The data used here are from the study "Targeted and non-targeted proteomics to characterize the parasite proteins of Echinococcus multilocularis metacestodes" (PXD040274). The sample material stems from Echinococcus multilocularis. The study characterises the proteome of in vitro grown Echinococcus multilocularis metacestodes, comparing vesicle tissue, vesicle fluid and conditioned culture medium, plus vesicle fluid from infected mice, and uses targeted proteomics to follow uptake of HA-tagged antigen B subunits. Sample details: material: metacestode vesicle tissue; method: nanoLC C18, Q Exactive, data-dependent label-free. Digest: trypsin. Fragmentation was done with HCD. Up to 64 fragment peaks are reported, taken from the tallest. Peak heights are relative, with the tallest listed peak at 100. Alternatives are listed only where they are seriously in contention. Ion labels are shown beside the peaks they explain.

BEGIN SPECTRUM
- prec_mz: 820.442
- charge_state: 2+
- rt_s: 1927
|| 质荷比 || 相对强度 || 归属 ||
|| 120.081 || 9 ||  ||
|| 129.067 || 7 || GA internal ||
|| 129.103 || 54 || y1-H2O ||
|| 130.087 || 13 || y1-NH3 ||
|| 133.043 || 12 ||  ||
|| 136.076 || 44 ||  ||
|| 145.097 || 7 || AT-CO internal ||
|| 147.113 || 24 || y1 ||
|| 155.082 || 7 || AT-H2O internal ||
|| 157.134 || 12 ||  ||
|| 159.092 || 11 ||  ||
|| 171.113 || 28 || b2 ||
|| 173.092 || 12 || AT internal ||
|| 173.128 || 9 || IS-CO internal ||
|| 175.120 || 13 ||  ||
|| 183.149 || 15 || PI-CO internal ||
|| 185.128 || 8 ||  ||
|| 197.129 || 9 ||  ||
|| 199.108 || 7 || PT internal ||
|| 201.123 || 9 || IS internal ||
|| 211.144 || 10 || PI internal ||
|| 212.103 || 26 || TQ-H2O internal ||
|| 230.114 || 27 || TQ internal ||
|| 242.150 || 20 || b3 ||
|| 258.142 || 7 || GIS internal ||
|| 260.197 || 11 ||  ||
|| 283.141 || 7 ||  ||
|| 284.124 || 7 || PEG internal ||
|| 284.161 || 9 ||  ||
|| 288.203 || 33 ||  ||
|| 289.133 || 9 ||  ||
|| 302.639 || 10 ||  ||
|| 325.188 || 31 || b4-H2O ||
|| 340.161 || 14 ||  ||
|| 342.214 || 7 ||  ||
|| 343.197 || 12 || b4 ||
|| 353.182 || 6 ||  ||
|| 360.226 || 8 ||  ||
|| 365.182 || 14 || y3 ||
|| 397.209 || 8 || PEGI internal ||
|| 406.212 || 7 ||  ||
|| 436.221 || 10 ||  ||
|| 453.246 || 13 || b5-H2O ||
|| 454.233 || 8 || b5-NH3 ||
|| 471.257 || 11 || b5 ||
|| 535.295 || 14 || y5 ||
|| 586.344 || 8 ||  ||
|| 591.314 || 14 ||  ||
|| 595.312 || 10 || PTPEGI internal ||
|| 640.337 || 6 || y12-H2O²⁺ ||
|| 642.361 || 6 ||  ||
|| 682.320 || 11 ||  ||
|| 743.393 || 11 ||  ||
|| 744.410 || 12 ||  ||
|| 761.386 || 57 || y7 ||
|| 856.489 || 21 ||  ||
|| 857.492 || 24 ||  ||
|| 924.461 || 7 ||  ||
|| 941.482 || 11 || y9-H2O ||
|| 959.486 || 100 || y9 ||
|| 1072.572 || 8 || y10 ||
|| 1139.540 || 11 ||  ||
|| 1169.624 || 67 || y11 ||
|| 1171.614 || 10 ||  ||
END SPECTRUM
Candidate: LGATQPIPTPEGISMK
Confidence: almost certain
Elemental formula: C72H122N18O23S
Cleavages seen: 10 of 15
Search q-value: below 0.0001
Taxon: Echinococcus multilocularis
Order not shown by the fragments: L1-G2, P8-T9, P10-E11, G12-I13, S14-M15